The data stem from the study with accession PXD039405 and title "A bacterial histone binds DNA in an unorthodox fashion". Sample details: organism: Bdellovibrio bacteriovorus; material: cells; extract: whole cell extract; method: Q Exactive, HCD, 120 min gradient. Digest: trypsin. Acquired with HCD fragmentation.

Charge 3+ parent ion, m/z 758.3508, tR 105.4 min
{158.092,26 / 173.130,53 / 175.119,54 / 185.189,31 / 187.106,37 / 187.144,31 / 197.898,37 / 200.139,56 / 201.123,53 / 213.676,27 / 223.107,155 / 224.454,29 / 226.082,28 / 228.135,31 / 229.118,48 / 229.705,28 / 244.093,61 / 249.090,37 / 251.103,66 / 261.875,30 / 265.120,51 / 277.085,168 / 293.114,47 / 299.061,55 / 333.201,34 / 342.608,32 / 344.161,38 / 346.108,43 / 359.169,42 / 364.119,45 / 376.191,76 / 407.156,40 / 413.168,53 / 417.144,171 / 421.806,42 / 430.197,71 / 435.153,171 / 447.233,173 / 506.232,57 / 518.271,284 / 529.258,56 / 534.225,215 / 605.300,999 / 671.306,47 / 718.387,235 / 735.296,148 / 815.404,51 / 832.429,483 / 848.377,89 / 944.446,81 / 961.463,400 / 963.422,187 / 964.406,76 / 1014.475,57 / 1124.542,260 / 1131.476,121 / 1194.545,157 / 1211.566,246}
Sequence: M[+15.9949]ESAVSNLDVSYENLSAANSR
Certainty: 99%
Modified residues: oxidation on M1
Calculated mass: 2272.0278 Da
Explained intensity: 89%
Measured neutral mass: 2272.031 Da
Order not fixed by the main ion series: M1-E2, S6-N7, N19-S20
Peak annotations:
y1: 175.119
y3: 376.191
y4: 447.233
y5: 518.271
y6: 605.300
y7: 718.387
y8: 832.429
y9: 961.463
y10: 1124.542
y11: 1211.566
b2: 277.085
b3: 364.119
b4: 435.153
b5: 534.225
b7: 735.296
b8: 848.377
b9: 963.422
y1-17: 158.092
y3-17: 359.169
y4-17: 430.197
y8-17: 815.404
y9-17: 944.446
y11-17: 1194.545
b3-18: 346.108
b4-18: 417.144
b11-18: 1131.476
a2: 249.090
a4: 407.156
a5: 506.232
int. LS-28: 173.130
int. VS: 187.106
int. NL-28: 200.139
int. LS: 201.123
int. SY-28: 223.107
int. EN-18: 226.082
int. NL: 228.135
int. LD: 229.118
int. EN: 244.093
int. SY: 251.103
int. YE-28: 265.120
int. YE: 293.114